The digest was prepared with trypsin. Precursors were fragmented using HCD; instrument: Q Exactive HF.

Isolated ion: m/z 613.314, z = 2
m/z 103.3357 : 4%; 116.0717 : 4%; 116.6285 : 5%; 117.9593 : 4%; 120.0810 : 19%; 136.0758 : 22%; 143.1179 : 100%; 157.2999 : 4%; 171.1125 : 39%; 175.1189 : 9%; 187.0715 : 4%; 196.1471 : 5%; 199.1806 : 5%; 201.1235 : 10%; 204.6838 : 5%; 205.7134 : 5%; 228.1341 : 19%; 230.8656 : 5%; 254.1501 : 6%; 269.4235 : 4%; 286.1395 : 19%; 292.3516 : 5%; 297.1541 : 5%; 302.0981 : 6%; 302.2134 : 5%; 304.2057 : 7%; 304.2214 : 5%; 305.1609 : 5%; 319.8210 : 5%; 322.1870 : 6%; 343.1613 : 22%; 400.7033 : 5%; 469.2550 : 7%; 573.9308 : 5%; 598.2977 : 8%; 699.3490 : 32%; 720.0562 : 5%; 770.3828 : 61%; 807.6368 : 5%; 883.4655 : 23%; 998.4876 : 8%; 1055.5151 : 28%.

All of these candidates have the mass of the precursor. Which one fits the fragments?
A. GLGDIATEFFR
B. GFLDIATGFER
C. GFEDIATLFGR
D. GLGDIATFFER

A, i.e. GLGDIATEFFR.

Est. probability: 0.99
Annotation:
* 120.0810 = F immonium
* 143.1179 = a2
* 171.1125 = b2
* 175.1189 = y1
* 228.1341 = b3
* 286.1395 = internal-LGD
* 305.1609 = y2-NH3
* 322.1870 = y2
* 343.1613 = b4
* 469.2550 = y3
* 598.2977 = y4
* 699.3490 = y5
* 770.3828 = y6
* 883.4655 = y7
* 998.4876 = y8
* 1055.5151 = y9